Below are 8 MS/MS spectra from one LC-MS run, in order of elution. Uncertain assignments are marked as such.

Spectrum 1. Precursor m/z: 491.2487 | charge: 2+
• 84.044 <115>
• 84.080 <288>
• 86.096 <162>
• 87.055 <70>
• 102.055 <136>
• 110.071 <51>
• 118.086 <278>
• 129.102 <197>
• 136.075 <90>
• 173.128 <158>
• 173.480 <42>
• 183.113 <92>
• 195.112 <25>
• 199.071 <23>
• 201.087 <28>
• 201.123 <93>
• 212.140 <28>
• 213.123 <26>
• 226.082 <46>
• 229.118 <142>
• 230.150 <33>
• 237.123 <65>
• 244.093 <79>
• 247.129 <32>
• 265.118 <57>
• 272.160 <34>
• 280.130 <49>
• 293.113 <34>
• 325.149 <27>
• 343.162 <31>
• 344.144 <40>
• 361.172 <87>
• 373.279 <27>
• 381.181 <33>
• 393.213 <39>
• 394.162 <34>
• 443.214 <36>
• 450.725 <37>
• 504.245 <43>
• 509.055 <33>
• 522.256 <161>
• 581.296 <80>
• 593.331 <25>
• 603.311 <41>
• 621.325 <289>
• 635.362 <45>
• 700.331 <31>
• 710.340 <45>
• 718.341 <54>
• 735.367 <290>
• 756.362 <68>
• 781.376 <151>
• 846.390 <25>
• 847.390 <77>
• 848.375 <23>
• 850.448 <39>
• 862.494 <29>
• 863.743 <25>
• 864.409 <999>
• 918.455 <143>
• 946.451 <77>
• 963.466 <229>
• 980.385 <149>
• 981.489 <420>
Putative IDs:
  KTYEVNEV	95%
Assignments: 84.044: immonium E-18, 84.080: immonium K-17, 87.055: immonium N, 102.055: immonium E, 118.086: y1, 136.075: immonium Y, 212.140: b2-18, 213.123: b2-17, 226.082: int NE-18, 229.118: y2-18, 230.150: b2, 237.123: int TY-28, 244.093: int NE, 247.129: y2, 265.118: int TY, 293.113: int YE, 343.162: y3-18, 344.144: y3-17, 361.172: y3, 393.213: b3, 394.162: int TYE, 443.214: y4-17, 504.245: b4-18, 522.256: b4, 593.331: a5, 603.311: b5-18, 621.325: b5, 718.341: b6-17, 735.367: b6, 847.390: b7-17, 864.409: b7, 981.489: p

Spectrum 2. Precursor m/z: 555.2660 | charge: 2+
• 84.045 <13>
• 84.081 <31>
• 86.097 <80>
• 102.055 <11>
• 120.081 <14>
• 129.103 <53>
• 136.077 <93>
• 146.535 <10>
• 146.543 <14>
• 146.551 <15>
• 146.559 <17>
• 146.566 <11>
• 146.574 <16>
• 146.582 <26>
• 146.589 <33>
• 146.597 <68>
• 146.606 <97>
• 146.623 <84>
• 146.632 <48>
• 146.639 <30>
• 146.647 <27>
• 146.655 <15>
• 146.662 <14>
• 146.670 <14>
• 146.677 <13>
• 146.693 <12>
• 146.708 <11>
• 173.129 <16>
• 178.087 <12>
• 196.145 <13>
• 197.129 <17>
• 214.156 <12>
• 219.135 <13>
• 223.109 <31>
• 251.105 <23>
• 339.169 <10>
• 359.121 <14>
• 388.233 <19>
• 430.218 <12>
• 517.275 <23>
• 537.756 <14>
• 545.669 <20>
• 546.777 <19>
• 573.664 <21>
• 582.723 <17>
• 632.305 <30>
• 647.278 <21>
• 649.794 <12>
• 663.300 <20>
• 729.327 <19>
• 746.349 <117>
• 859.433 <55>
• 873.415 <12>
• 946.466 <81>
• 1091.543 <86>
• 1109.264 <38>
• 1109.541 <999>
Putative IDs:
  YSINDENRV	99%
Assignments: 84.045: immonium E-18, 86.097: immonium L/I, 102.055: immonium E, 136.077: immonium Y, 223.109: a2, 251.105: b2, 359.121: int NDE, 388.233: y3, 430.218: y7(2+), 517.275: y4, 632.305: y5, 729.327: y6-17, 746.349: y6, 859.433: y7, 946.466: y8

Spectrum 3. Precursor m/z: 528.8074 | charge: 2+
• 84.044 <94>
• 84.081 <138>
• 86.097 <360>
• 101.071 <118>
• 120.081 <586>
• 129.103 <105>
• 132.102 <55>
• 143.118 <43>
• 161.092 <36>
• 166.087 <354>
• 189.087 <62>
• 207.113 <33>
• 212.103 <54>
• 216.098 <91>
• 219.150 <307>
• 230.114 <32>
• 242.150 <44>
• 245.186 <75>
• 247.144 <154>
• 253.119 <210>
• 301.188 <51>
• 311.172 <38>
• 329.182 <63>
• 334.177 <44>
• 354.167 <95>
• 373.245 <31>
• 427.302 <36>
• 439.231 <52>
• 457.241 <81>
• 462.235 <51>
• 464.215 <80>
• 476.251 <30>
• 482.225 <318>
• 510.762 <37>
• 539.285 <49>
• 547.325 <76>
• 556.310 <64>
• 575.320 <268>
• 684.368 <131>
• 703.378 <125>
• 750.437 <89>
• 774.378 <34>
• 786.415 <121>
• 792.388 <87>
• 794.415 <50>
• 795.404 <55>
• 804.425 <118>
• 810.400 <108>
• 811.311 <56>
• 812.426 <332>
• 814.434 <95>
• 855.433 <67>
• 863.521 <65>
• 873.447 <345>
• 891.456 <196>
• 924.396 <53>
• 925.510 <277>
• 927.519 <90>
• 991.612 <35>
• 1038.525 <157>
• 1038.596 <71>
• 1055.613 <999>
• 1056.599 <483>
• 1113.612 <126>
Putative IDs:
  QLSQVQQLI	98%
Assignments: 84.044: immonium Q-17, 86.097: immonium L/I, 101.071: a1, 132.102: y1, 242.150: b2, 245.186: y2, 301.188: a3, 311.172: b3-18, 329.182: b3, 373.245: y3, 439.231: b4-18, 457.241: b4, 539.285: b5-17, 556.310: b5, 684.368: b6, 794.415: b7-18, 795.404: b7-17, 812.426: b7, 925.510: b8, 1056.599: p
Likely interfering peptide: FVSAGIQTSF, charge 2, m/z 528.77; its peaks: 166.087: y1, 247.144: b2, 253.119: y2, 334.177: b3, 354.167: y3, 462.235: b5, 482.225: y4, 575.320: b6, 703.378: b7, 804.425: b8, 810.400: y8, 891.456: b9

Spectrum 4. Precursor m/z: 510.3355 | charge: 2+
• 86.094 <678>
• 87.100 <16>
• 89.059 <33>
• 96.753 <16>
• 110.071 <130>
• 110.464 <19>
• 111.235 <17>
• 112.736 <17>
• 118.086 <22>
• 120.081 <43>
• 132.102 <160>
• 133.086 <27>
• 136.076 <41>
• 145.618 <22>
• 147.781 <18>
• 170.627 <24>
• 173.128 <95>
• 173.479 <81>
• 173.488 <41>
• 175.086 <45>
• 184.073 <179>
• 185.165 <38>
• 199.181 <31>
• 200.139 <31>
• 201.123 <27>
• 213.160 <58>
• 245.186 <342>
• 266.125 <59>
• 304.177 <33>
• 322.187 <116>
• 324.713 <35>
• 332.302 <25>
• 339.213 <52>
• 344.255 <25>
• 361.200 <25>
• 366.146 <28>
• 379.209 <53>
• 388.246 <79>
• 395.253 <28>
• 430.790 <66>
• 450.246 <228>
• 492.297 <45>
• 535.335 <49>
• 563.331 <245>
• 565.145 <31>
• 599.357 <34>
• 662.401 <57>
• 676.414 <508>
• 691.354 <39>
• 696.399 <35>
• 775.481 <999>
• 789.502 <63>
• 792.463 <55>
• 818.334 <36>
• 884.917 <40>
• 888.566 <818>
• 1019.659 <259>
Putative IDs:
  ALHQILVLL	95%
Assignments: 86.094: immonium L/I, 110.071: immonium H, 132.102: y1, 185.165: int LV-28, 213.160: int LV, 245.186: y2, 266.125: int HQ, 304.177: b3-18, 322.187: b3, 344.255: y3, 379.209: int LHQ, 388.246: b7(2+), 450.246: b4, 535.335: a5, 563.331: b5, 676.414: b6, 775.481: b7, 888.566: b8, 1019.659: p

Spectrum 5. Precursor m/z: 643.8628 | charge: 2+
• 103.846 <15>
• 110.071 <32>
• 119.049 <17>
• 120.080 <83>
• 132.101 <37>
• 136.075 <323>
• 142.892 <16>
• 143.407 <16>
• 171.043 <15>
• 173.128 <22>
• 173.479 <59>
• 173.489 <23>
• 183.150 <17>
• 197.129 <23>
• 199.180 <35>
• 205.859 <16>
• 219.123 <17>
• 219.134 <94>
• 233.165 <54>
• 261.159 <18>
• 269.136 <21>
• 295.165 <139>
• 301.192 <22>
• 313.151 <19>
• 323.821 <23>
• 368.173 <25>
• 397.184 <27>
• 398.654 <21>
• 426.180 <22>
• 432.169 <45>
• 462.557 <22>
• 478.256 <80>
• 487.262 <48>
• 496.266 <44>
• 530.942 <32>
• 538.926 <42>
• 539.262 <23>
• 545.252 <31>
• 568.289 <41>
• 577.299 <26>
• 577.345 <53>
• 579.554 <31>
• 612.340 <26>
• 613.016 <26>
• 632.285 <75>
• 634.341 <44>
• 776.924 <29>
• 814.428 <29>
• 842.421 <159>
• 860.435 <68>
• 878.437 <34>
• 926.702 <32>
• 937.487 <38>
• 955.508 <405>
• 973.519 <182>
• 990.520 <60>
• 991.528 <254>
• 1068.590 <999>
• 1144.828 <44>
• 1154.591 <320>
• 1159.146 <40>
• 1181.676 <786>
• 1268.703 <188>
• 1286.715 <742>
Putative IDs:
  FM[+15.9949]HLSPILLLS	95%
Assignments: 110.071: immonium H, 120.080: immonium F, 219.134: y2, 368.173: b3-64, 432.169: b3, 478.256: b8(2+), 545.252: b4, 568.289: b5-64, 632.285: b5, 814.428: a7, 842.421: b7, 937.487: b8-18, 955.508: b8, 1068.590: b9, 1181.676: b10, 1286.715: p

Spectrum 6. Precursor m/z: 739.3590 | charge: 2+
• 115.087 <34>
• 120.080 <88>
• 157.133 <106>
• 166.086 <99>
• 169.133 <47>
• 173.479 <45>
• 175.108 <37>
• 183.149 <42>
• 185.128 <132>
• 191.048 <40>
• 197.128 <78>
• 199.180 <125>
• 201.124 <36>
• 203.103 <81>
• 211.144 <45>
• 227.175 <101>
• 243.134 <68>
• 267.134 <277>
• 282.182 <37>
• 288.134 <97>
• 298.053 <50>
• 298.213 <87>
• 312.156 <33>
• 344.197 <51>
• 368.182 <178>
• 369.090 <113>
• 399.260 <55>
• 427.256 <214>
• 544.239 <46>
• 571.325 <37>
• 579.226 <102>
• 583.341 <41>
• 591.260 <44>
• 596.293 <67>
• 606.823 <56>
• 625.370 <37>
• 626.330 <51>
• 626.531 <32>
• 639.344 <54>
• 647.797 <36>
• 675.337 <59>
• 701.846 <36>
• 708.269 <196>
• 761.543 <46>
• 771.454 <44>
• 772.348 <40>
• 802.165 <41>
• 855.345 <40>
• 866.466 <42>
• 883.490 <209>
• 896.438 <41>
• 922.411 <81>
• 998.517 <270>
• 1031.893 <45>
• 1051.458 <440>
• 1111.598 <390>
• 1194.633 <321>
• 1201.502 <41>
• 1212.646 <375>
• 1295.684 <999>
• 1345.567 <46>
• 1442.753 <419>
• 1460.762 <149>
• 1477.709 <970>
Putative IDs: no confident match

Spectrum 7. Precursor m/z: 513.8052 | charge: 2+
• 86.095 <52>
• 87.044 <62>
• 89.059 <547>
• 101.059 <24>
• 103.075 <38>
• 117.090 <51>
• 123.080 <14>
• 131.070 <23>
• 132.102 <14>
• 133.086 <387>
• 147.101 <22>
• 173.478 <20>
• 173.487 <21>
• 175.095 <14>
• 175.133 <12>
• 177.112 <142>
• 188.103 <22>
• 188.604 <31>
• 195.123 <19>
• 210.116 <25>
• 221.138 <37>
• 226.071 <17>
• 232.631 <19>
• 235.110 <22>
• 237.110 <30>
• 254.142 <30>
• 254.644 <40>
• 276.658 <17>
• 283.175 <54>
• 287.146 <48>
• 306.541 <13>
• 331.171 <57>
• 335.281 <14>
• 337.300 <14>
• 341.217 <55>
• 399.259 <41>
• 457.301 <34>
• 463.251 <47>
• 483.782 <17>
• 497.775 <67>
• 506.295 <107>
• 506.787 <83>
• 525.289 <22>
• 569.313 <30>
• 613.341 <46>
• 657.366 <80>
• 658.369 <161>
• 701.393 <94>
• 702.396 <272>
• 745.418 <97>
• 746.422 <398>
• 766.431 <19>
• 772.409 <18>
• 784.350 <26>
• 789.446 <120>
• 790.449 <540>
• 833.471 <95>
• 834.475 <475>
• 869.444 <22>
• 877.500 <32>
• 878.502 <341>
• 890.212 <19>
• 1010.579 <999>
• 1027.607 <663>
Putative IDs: no reliable match

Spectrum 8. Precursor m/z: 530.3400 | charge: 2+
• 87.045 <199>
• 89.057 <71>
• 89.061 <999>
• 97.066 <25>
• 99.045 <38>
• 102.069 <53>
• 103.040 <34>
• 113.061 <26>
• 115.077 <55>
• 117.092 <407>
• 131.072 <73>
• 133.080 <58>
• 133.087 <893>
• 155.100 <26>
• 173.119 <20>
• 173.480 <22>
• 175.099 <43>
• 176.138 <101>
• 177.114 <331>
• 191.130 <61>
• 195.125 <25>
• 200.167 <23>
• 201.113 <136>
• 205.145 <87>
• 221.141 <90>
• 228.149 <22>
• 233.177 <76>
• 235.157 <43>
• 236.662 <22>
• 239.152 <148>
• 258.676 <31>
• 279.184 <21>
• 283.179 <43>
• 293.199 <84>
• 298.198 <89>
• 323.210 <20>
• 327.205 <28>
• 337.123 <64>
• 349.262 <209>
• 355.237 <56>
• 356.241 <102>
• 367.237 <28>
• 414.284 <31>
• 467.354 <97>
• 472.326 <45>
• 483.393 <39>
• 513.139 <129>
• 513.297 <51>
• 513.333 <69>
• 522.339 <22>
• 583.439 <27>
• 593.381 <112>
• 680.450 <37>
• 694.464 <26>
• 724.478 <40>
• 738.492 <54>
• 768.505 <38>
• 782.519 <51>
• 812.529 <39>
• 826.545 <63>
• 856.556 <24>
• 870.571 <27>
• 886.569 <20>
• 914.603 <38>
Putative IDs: unknown

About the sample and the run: The biological material was derived from Homo sapiens. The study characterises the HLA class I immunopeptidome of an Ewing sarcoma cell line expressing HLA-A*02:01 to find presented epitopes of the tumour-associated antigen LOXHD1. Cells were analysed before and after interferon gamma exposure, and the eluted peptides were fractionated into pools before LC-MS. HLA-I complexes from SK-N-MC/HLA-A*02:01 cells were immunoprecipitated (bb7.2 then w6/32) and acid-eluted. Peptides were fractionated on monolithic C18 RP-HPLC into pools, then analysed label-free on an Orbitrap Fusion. The sample: run type: fraction series; strain: SK-N-MC expressing HLA-A*02:01; material: cells; health: Ewing sarcoma; treatment: untreated; extract: HLA class I peptides (bb7.2 immunoprecipitation); fraction: 2. The peptides went into the measurement without being digested by a protease. MS/MS acquired on Orbitrap Fusion.